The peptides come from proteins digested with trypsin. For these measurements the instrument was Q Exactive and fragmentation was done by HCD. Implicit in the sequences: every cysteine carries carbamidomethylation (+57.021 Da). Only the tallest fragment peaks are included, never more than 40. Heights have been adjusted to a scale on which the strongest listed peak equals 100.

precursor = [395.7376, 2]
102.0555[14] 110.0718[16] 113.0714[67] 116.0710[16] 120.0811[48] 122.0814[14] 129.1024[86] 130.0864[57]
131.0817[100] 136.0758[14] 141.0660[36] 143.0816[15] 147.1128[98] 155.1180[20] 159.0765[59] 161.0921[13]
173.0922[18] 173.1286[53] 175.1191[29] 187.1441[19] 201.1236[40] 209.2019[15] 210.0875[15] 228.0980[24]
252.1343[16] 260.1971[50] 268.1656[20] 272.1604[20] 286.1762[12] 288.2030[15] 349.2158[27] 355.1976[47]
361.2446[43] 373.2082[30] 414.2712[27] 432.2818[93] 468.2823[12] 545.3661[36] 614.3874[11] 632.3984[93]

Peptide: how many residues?
8 residues.

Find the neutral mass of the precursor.
The neutral mass is 789.461 Da, from (m/z − 1.00728) × 2.

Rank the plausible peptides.
GTSLATIK
How sure: 0.99
Next best: none

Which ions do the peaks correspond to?
131.0817 -> a2 | 147.1128 -> y1 | 632.3984 -> y6 | 432.2818 -> y4 | 129.1024 -> y1-H2O | 159.0765 -> b2 | 130.0864 -> y1-NH3 | 173.1286 -> int. SL-CO | 260.1971 -> y2 | 361.2446 -> y3 | 201.1236 -> int. SL | 545.3661 -> y5 | 141.0660 -> b2-H2O | 373.2082 -> int. TSLA | 414.2712 -> y4-H2O | 228.0980 -> b3-H2O | 268.1656 -> int. LAT-H2O | 272.1604 -> int. SLA | 173.0922 -> int. AT | 286.1762 -> int. LAT | 614.3874 -> y6-H2O

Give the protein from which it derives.
H15 domain-containing protein (BOX15_Mlig032874g1, A0A267F8I0), residues 67 to 74; it is shared, with other genes numbering 2.

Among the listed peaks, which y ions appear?
y1, y2, y3, y4, y5 and y6.

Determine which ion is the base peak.
For m/z 131.0817, the assignment is a2: the first 2 residues (GT), charge 1+, minus CO.